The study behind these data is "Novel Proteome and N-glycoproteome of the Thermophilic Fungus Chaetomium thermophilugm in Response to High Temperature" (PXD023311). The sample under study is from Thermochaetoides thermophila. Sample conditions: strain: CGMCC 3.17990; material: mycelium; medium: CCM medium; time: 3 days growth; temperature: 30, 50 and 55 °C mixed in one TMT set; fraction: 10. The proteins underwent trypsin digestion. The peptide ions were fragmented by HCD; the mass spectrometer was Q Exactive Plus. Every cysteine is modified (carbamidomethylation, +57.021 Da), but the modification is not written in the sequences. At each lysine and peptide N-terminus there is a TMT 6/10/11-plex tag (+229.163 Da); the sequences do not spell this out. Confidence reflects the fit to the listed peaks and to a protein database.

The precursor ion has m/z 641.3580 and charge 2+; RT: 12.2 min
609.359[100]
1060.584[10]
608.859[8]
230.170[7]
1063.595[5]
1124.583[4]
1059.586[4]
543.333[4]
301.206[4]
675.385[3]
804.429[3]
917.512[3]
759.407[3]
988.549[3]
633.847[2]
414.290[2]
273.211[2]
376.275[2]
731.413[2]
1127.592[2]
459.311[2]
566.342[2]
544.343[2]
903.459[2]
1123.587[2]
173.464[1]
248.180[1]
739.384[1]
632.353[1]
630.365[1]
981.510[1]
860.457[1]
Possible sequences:
1. ALESEM[+15.9949]K [90%]
Modifications: oxidation on M6
Monoisotopic mass: 1280.7052 Da
Precursor error: -2.9 ppm
Bonds covered: 6 of 6
Protein match: NAD-dependent epimerase/dehydratase domain-containing protein (CTHT_0053440, G0SDY4)
Position in protein: 200-206
Taxon: Chaetomium thermophilum
Neutral mass: 1280.701 Da
Ion assignments: 376.275 [y1+]; 739.384 [y4+]; 981.510 [y6+]; 301.206 [b1+]; 414.290 [b2+]; 543.333 [b3+]; 630.365 [b4+]; 759.407 [b5+]; 459.311 [y2-CH4SO+]; 675.385 [y4-CH4SO+]; 804.429 [y5-CH4SO+]; 917.512 [y6-CH4SO+]; 273.211 [a1+]; 731.413 [a5+]; 609.359 [parent-CH4SO++]; 632.353 [parent-H2O++]; 230.170 [whole tag]